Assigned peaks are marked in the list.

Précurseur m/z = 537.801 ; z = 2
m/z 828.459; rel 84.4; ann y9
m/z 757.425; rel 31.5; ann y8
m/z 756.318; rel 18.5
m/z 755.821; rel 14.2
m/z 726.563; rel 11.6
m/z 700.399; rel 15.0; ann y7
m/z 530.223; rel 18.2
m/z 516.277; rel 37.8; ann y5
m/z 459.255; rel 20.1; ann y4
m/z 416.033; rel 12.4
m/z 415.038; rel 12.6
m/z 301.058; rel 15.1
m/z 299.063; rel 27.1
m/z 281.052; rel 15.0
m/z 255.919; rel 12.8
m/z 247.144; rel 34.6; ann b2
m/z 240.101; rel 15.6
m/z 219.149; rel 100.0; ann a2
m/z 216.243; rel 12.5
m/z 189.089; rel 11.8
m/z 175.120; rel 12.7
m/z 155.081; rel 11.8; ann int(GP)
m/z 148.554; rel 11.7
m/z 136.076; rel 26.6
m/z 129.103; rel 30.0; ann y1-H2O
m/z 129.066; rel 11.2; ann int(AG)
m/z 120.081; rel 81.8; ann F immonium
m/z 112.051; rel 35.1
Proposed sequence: FVAGALGPTNK (confidence 0.99)
PTMs: none; Formula: C49H79N13O14; Theoretical neutral mass: 1073.5869 Da; Matched intensity: 62%; Bond coverage: 5 of 10; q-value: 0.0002; Taxon: Mus musculus; Measured neutral mass: 1073.587 Da; Order not shown by the fragments: F1-V2, A5-L6, P8-K11

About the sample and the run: The biological material was derived from Mus musculus. Proteolytic enzyme: trypsin. Acquisition details: instrument Orbitrap Exploris 480, fragmentation HCD.